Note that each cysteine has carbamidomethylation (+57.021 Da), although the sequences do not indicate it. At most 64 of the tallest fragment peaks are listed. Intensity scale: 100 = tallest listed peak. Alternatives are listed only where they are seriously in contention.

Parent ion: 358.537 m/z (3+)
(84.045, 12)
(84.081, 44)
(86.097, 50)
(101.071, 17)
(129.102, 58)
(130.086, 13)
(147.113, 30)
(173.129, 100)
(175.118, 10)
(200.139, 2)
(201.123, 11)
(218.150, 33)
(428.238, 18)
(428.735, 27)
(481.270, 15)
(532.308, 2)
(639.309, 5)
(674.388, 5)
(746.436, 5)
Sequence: TVQAAAAKDAK, 99%
Formula: C45H80N14O16
Theoretical neutral mass: 1072.5877 Da
Share of listed intensity explained: 75%
Cleavages seen: 5 of 10
Source protein: 3,4-dihydroxy-2-butanone 4-phosphate synthase (ribAB-I, Q88QH7)
Position in protein: 113-123
Organism: Pseudomonas putida
Neutral mass: 1072.589 Da
Annotation: imm Q-NH3 84.05, imm K-NH3 84.08, imm Q 101.07, y(1)-H2O 129.10, y(1)-NH3 130.09, y(1) 147.11, a(2) 173.13, y(2)-H2O 200.14, b(2) 201.12, y(2) 218.15, y(9)-H2O++ 428.24, y(5) 532.31, y(7) 674.39

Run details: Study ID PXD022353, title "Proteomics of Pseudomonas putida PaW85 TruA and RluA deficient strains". Organism: Pseudomonas putida KT2440. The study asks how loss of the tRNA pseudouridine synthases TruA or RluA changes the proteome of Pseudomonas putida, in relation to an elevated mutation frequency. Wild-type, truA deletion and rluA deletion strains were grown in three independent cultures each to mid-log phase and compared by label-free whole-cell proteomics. Sample details: strain: PaW85 (KT2440 isogenic); material: whole cells; genotype: truA deletion; medium: M9 glucose + casamino acids; time: mid-log phase. Peptides were generated by digestion with trypsin. Note that the instrument was LTQ Orbitrap XL.